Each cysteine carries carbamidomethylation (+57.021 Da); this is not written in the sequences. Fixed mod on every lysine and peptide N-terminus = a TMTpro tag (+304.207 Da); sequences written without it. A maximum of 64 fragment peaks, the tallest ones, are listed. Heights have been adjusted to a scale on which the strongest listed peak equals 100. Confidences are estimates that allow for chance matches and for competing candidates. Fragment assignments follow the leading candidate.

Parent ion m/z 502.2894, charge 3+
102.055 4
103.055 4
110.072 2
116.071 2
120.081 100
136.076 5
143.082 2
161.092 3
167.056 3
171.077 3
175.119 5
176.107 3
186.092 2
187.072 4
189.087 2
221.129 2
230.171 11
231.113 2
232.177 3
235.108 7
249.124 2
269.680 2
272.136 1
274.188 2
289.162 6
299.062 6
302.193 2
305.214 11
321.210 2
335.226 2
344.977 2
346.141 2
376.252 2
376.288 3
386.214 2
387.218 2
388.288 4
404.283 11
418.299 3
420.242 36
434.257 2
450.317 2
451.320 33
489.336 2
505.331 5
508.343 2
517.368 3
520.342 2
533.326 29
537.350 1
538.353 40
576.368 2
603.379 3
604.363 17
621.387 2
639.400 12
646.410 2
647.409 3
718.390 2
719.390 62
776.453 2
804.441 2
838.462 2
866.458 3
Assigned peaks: 120.081 [imm(F)], 719.390 [b4], 538.353 [y2], 420.242 [b1], 451.320 [y1], 533.326 [b2], 604.363 [b3], 639.400 [y3], 305.214 [tag ion], 505.331 [a2], 187.072 [internal-AD], 866.458 [b5], 161.092 [internal-TS-CO], 171.077 [internal-TS-H2O], 520.342 [y2-H2O], 221.129 [internal-FT-CO], 838.462 [a5], 249.124 [internal-FT], 231.113 [internal-FT-H2O], 576.368 [a3], 621.387 [y3-H2O], 189.087 [internal-TS], 269.680 [y2^2]
Top candidate: DIADFTSK (prob. 0.99)
PTMs: only the fixed ones
Calculated mass: 1503.8430 Da
Precursor error: +2.2 ppm
Share of listed intensity explained: 74%

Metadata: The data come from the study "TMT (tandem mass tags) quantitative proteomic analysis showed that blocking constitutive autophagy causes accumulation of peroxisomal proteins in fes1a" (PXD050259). organism=Arabidopsis thaliana. Experimental condition: material: seedlings; medium: MS solid medium. The digesting enzyme was trypsin. Instrument and fragmentation method: Q Exactive HF, HCD.